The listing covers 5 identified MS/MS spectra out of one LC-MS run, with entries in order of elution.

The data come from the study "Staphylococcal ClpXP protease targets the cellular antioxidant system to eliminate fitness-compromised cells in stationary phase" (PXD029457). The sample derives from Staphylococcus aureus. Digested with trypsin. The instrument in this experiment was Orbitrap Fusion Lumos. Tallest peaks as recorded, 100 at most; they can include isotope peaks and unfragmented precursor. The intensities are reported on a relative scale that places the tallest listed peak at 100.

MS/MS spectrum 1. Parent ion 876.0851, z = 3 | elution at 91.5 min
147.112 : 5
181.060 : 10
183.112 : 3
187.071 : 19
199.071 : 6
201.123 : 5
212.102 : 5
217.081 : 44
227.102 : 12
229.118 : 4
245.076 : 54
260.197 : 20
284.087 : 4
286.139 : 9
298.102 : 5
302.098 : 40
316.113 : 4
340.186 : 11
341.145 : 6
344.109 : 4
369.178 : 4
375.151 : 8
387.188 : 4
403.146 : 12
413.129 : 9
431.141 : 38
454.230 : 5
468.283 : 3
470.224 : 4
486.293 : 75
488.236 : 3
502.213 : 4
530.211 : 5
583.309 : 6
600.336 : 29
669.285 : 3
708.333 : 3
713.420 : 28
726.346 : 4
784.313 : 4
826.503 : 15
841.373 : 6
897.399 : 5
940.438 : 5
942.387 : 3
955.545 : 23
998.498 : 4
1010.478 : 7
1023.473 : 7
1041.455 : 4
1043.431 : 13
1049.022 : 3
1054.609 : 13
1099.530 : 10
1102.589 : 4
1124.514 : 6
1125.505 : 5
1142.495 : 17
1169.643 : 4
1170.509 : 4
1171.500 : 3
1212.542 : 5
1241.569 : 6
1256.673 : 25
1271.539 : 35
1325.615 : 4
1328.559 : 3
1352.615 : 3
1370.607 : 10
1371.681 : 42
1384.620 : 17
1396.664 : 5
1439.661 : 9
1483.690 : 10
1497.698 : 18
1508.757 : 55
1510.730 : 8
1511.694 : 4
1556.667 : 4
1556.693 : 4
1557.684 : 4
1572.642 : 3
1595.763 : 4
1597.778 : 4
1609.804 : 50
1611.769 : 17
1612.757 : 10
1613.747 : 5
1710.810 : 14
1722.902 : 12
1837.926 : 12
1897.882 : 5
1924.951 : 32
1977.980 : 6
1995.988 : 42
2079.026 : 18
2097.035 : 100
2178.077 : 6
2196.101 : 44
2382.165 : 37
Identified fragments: 2097.035 -> y19, 486.293 -> y4, 1508.757 -> y13, 245.076 -> b2, 1609.804 -> y14, 2196.101 -> y20, 217.081 -> a2, 1995.988 -> y18, 302.098 -> b3, 431.141 -> b4, 2382.165 -> y22, 1924.951 -> y17, 600.336 -> y5, 713.420 -> y6, 1256.673 -> y11, 955.545 -> y8, 260.197 -> y2, 187.071 -> internal-EG, 2079.026 -> y19-H2O, 826.503 -> y7, 1054.609 -> y9, 1722.902 -> y15, 227.102 -> internal-PE, 403.146 -> a4, 1837.926 -> y16, 340.186 -> internal-PEL, 286.139 -> internal-GEV, 413.129 -> b4-H2O, 375.151 -> internal-TASD, 1977.980 -> y18-H2O, 341.145 -> internal-NPE, 583.309 -> y5-NH3, 2178.077 -> y20-H2O, 201.123 -> internal-VT, 212.102 -> internal-NP, 147.112 -> y1, 298.102 -> internal-EGE-H2O, 454.230 -> internal-LNPE, 530.211 -> b5, 1169.643 -> y10, 284.087 -> b3-H2O, 316.113 -> internal-EGE, 998.498 -> y18 2+, 502.213 -> a5, 229.118 -> internal-EV, 387.188 -> internal-GEVT, 1049.022 -> y19 2+, 1572.642 -> b15, 183.112 -> internal-VT-H2O, 468.283 -> y4-H2O
Rank 1: DEGEVTASDITHDSDVEILNPELK
Est. probability: 0.99
Other contenders: none
Modifications: none
Elemental formula: C110H176N28O46
Precursor mass error: +1.6 ppm
Protein match: DNA-directed RNA polymerase subunit alpha (rpoA, P66705)
Protein's organism: Staphylococcus aureus
Residues whose order the peaks leave open: D1-E2, H12-D13, P21-E22

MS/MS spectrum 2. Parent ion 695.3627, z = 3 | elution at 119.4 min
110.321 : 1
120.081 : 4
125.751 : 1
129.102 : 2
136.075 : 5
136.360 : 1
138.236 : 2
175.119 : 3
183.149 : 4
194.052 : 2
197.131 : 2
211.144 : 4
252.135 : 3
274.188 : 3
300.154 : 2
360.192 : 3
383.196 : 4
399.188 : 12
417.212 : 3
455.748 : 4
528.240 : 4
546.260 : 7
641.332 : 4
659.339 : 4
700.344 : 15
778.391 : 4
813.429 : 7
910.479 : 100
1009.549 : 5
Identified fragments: 910.479 -> y7, 700.344 -> y5, 399.188 -> internal-PTAE, 546.260 -> b5-H2O, 813.429 -> y6, 136.075 -> imm. Y, 1009.549 -> y8, 659.339 -> b6-H2O, 183.149 -> internal-IP-CO, 455.748 -> y7 2+, 120.081 -> imm. F, 211.144 -> internal-IP, 175.119 -> y1, 300.154 -> b3, 197.131 -> internal-VP
Rank 1: EGLYTIPTAEVPLTNFYR
Est. probability: 0.90
Other contenders: none
Modifications: none
Elemental formula: C97H146N22O29
Precursor mass error: +1.8 ppm
Protein match: Serine--tRNA ligase (serS, P61083)
Protein's organism: Staphylococcus aureus
Residues whose order the peaks leave open: E1-L3, Y4-E10, T14-Y17

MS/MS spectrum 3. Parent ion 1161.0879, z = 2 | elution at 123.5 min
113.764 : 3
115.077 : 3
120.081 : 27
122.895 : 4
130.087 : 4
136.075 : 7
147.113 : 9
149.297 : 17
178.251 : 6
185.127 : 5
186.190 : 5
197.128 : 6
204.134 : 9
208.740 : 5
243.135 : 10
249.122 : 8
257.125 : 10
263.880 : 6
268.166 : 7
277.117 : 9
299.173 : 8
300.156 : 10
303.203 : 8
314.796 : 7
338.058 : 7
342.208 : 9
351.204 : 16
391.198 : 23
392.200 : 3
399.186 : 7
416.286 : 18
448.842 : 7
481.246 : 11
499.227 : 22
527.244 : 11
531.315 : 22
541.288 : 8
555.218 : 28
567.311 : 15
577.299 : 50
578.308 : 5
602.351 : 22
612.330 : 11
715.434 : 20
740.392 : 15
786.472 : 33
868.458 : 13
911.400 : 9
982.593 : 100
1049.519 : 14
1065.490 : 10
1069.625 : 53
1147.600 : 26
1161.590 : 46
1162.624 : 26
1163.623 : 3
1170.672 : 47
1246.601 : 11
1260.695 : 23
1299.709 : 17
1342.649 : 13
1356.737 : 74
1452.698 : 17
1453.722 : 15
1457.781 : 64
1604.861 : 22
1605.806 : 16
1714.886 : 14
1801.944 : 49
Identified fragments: 1801.944 -> y17, 120.081 -> imm. F, 391.198 -> b3, 351.204 -> y3, 1605.806 -> y15, 1049.519 -> y10, 147.113 -> y1, 204.134 -> y2, 136.075 -> imm. Y, 130.087 -> y1-NH3, 392.200 -> b3 isotope
Rank 1: NYIEPVSDQIIEDNLGGIFGK
Est. probability: 0.90
Other contenders: none
Modifications: none
Elemental formula: C104H161N25O35
Precursor mass error: +1.1 ppm
Residues whose order the peaks leave open: N1-I3, P5-V6, S7-I11, E12-I18
Further peaks fit a co-eluting peptide: AQGLEIGAQNTYFEDNGAFTGETSPVALADLGVK/3 at m/z 1161.90, with 257.125 -> b3, 303.203 -> y3, 416.286 -> y4, 531.315 -> y5, 602.351 -> y6, 612.330 -> b6, 715.434 -> y7, 740.392 -> b8, 786.472 -> y8, 982.593 -> y10, 1069.625 -> y11, 1170.672 -> y12, 1246.601 -> b12, 1299.709 -> y13, 1356.737 -> y14, 1457.781 -> y15, 1604.861 -> y16

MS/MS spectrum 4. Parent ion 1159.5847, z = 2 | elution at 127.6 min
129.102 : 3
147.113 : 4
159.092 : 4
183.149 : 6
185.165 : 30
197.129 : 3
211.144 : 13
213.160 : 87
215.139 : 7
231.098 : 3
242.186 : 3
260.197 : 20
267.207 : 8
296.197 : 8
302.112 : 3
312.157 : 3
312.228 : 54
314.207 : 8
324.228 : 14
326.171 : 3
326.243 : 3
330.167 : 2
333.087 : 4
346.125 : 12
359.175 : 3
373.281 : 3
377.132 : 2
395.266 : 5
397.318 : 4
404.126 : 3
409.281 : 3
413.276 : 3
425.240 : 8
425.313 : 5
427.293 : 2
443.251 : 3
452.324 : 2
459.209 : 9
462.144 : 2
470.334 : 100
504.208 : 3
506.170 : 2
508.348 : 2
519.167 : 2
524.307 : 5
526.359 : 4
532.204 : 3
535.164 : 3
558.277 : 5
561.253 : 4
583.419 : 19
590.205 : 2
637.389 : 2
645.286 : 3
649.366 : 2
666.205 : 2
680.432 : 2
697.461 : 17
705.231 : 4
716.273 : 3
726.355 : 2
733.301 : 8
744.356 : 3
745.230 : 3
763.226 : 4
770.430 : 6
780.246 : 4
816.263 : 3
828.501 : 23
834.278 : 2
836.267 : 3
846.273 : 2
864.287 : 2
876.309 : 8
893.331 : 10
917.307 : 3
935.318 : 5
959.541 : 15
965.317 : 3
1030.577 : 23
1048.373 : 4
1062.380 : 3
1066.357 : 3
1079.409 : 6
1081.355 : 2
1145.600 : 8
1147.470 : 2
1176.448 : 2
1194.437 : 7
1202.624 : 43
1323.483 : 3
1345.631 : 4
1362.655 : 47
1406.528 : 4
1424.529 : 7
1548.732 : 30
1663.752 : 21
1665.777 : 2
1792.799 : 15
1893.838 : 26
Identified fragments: 470.334 -> y4, 213.160 -> b2, 312.228 -> b3, 1362.655 -> y12, 1202.624 -> y11, 185.165 -> a2, 1548.732 -> y13, 1893.838 -> y16, 1030.577 -> y9, 828.501 -> y7, 1663.752 -> y14, 260.197 -> y2, 583.419 -> y5, 697.461 -> y6, 959.541 -> y8, 1792.799 -> y15, 324.228 -> internal-LPI, 211.144 -> internal-LP, 346.125 -> internal-TED, 459.209 -> internal-ITED, 314.207 -> internal-VIT, 296.197 -> internal-VIT-H2O, 1145.600 -> y10, 215.139 -> internal-IT, 183.149 -> internal-LP-CO, 770.430 -> b7, 425.313 -> b4, 147.113 -> y1, 333.087 -> internal-C[Carbamidomethyl]GD, 159.092 -> imm. W, 1345.631 -> y12-NH3, 397.318 -> a4, 526.359 -> b5, 326.243 -> internal-LVI, 443.251 -> internal-VITE, 532.204 -> internal-TEDW, 242.186 -> y2-H2O, 197.129 -> internal-IT-H2O, 373.281 -> y3, 231.098 -> internal-TE, 129.102 -> y1-H2O, 302.112 -> internal-DW, 359.175 -> internal-MNL, 404.126 -> internal-C[Carbamidomethyl]GDA, 508.348 -> b5-H2O, 519.167 -> internal-DWC[Carbamidomethyl]G, 377.132 -> internal-MMN, 680.432 -> y6-NH3, 637.389 -> b6-H2O, 452.324 -> y4-H2O, 427.293 -> internal-LVIT, 462.144 -> internal-DWC[Carbamidomethyl]
Rank 1: VLVITEDWC[Carbamidomethyl]GDAMMNLPILK
Est. probability: 0.99
Other contenders: none
Modifications: carbamidomethylation on C9
Elemental formula: C103H168N24O30S3
Precursor mass error: +1.2 ppm
Residues whose order the peaks leave open: V1-L2

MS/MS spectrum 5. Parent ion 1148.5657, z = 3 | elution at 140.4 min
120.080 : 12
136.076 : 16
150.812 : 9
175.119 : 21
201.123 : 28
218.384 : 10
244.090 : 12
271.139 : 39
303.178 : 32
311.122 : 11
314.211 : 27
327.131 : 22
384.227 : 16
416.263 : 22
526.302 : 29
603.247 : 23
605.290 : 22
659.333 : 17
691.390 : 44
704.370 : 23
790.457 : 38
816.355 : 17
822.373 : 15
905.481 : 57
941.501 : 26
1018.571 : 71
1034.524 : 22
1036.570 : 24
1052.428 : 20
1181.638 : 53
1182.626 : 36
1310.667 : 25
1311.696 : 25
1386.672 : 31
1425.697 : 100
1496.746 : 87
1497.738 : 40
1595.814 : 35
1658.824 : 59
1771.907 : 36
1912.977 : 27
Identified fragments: 1425.697 -> y12, 1496.746 -> y13, 1018.571 -> y9, 905.481 -> y8, 1181.638 -> y10, 691.390 -> y6, 1497.738 -> y13 isotope, 790.457 -> y7, 1595.814 -> y14, 303.178 -> y3, 1310.667 -> y11, 704.370 -> b6, 416.263 -> y4, 327.131 -> internal-PND, 605.290 -> b5, 175.119 -> y1, 136.076 -> imm. Y, 120.080 -> imm. F
Rank 1: YDLNVVSEIVNPNDFEVADEYLDVFQIGAR
Est. probability: 0.90
Other contenders: none
Modifications: none
Elemental formula: C155H231N37O52
Precursor mass error: +5.3 ppm
Residues whose order the peaks leave open: Y1-V5, S7-E16, F25-Q26, G28-A29